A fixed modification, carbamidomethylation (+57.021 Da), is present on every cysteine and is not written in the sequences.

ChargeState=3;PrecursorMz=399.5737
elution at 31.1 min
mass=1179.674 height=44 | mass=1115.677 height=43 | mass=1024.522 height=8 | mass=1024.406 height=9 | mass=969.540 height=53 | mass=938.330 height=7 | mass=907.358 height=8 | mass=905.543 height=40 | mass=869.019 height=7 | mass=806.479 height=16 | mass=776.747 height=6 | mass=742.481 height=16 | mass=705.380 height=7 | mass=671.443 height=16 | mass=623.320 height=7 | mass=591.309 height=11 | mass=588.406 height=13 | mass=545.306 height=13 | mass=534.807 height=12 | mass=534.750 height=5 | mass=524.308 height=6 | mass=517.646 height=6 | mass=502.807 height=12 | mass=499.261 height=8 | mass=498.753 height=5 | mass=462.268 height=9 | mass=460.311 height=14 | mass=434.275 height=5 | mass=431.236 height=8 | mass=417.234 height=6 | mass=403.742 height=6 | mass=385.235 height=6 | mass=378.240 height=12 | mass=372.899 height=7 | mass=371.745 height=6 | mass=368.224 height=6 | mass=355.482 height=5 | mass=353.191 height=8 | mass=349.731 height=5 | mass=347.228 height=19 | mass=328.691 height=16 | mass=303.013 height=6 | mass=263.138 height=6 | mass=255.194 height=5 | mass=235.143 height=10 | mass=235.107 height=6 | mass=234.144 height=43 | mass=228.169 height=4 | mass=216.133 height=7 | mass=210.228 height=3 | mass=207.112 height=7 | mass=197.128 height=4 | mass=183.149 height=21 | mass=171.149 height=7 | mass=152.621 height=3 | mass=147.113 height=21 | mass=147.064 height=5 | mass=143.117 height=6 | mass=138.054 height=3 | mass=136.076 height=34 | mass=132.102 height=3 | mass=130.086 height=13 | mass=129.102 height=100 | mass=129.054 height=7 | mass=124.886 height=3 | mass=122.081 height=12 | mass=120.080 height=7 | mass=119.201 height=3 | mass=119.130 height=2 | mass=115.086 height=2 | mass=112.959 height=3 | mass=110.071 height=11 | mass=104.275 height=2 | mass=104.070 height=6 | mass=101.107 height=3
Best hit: KVYAM[Oxidation]KLLSK (near certain, 99%)
Modified residues: oxidation on M5
Calculated mass: 1195.6999 Da
Precursor error: -0.5 ppm
Backbone bonds with an ion: 9 of 9
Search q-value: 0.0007
Observed mass: 1195.699 Da
Fragment assignments:
- 147.113: y1
- 234.144: y2
- 347.228: y3
- 460.311: y4
- 588.406: y5
- 368.224: y6(2+)
- 806.479: y7
- 403.742: y7(2+)
- 969.540: y8
- 534.807: y9(2+)
- 228.169: b2
- 462.268: b4
- 129.102: y1-H2O
- 130.086: y1-NH3
- 216.133: y2-H2O
- 671.443: y6-CH4SO
- 742.481: y7-CH4SO
- 371.745: y7-CH4SO(2+)
- 905.543: y8-CH4SO
- 502.807: y9-CH4SO(2+)
- 545.306: b5-CH4SO
- 417.234: b7-NH3(2+)
- 101.107: a1
- 434.275: a4
- 378.240: parent-CH4SO(3+)
- 136.076: imm(Y)

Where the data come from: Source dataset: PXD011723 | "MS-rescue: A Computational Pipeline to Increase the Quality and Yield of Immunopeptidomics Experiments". The analysed material came from Homo sapiens. Keep in mind that nobody digested this sample with a protease before measuring it. The instrument in this experiment was Orbitrap Fusion Lumos.